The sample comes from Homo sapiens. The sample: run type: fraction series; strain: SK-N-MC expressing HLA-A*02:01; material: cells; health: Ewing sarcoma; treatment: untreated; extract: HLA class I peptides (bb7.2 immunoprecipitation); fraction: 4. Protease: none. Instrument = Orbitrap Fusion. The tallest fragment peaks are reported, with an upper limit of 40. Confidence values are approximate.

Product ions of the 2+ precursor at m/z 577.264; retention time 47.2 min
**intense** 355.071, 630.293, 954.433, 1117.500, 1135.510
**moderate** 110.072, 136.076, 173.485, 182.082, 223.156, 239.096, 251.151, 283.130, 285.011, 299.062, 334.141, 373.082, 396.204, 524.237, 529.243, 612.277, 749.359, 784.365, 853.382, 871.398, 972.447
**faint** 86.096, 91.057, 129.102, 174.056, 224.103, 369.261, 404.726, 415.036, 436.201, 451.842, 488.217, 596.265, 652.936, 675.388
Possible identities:
#1 HLYDTPGSTY	0.99
Protein's organism: Homo sapiens | Order not shown by the fragments: H1-L2, Y3-D4, P6-G7
Peaks accounted for: y1 (182.082), y2 (283.130), y5 (524.237), b2 (251.151), b4 (529.243), b5 (630.293), b7 (784.365), b8 (871.398), b8++ (436.201), b9 (972.447), b3-H2O (396.204), b5-H2O (612.277), b8-H2O (853.382), b9-H2O (954.433), a2 (223.156), immonium L/I (86.096), immonium H (110.072), immonium Y (136.076)